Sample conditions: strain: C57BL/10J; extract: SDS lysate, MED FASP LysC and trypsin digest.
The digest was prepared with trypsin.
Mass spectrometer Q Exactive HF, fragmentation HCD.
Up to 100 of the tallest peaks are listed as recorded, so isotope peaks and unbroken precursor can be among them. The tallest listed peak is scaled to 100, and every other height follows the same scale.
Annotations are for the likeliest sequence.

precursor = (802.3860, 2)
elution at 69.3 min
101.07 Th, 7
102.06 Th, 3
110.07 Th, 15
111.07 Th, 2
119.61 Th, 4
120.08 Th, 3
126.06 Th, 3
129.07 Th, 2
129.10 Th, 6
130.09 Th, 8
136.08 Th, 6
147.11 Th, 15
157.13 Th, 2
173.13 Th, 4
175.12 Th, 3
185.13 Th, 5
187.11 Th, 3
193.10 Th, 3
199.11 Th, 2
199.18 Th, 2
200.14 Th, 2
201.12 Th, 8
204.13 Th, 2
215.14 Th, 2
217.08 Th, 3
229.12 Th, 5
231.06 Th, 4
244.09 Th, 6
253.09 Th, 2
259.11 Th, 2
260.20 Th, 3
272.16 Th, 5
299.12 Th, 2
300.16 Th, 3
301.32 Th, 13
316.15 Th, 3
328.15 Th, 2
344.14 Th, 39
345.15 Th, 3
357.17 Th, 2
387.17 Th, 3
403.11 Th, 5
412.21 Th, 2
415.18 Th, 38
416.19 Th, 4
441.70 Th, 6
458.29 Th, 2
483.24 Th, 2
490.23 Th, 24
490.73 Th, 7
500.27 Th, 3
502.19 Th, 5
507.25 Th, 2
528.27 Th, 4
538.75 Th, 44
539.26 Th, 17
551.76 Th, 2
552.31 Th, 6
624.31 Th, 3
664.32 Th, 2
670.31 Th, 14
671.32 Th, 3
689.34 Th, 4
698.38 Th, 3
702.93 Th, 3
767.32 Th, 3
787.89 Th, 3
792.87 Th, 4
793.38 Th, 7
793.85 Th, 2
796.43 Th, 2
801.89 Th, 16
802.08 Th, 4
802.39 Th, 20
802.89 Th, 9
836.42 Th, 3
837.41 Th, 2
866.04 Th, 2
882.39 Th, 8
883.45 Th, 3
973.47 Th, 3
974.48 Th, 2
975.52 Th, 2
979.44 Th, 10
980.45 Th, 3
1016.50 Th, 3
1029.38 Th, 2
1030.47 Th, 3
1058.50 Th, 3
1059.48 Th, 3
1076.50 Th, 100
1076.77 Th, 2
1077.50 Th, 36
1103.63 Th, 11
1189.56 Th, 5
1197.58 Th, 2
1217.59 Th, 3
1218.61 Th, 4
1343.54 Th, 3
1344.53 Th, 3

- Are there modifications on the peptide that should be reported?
  Nope.

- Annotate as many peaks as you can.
  y1 +R = 175.12, y5 = 507.25, y6 +Y = 670.31, y8 +PD = 882.39, y8²⁺ = 441.70, y9 +P = 979.44, y9²⁺ = 490.23, y10 +P = 1076.50, y10²⁺ = 538.75, b2 +DD = 231.06, b3 +L = 344.14, b4 +A = 415.18, b5 +L = 528.27, y10-H2O = 1058.50, y10-NH3 = 1059.48, a3 = 316.15, a5 = 500.27, prec-H2O²⁺ = 793.38, internal LA-CO = 157.13, internal LA = 185.13, internal DL-CO = 201.12, internal DL = 229.12, internal DLA = 300.16, Imm-Y = 136.08, b3 iso1 = 345.15, b4 iso1 = 416.19, y9²⁺ iso1 = 490.73, y10²⁺ iso1 = 539.26, y6 iso1 = 671.32, y10 iso1 = 1077.50

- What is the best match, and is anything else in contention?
  1. DDLALPPPDYGTSSR (confidence 0.99)

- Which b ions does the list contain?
  b2, b3, b4 and b5.

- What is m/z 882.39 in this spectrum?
  That's y8 at m/z 882.39, in other words the last 8 residues (PDYGTSSR), charge 1+.

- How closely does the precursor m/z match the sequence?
  By calculation the m/z is 802.3836, which means an error of +3.0 ppm.

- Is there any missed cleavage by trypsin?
  Missed cleavages: none.